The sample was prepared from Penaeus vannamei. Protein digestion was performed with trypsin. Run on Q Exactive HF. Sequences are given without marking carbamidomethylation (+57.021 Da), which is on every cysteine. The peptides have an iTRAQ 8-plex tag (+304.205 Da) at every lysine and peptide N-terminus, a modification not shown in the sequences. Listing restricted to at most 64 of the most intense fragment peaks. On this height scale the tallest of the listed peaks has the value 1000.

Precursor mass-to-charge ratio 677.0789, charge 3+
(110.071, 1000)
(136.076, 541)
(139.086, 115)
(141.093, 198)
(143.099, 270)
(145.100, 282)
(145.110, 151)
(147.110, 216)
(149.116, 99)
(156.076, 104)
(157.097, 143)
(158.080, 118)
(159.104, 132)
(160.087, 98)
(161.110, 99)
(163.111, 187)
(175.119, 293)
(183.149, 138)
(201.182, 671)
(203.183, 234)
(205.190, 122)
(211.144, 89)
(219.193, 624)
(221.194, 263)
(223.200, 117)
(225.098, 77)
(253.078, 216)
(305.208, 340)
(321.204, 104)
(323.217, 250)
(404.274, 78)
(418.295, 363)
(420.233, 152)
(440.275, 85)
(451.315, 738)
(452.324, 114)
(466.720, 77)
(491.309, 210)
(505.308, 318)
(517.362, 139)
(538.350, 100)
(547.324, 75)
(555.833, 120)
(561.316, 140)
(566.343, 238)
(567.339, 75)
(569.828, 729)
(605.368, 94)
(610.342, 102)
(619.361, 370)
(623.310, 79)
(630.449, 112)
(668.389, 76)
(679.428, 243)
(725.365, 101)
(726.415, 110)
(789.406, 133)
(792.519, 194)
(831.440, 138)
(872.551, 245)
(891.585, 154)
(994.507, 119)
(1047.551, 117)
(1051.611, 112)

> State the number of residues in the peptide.
Its length is 13 residues.

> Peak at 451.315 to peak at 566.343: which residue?
gap=115.028; residue=aspartate (D); residue mass=115.027

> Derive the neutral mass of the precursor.
From (m/z − 1.00728) × 3 we get 2028.215 Da.

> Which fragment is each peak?
451.315 [y1 +K], 566.343 [y2 +D], 679.428 [y3 +L], 792.519 [y4 +I], 891.585 [y5 +V], 418.295 [b1 +I], 517.362 [b2 +V], 630.449 [b3 +I], 872.551 [b6 +AGN], 505.308 [b7²⁺ +H], 569.828 [b8²⁺ +E], 619.361 [b9²⁺ +V], 561.316 [b8-NH3²⁺], 110.071 [imm(H)]

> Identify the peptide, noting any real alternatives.
IVIAGNHEVILDK
ID confidence: high

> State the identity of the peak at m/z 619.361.
The peak at m/z 619.361 is assigned to b9²⁺, which represents the first 9 residues (IVIAGNHEV), charge 2+.

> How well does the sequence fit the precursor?
By calculation the m/z is 677.0804, which means an error of -2.2 ppm.

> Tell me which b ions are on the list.
b1, b2, b3, b6, b7, b8 and b9.

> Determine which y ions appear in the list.
y1, y2, y3, y4 and y5.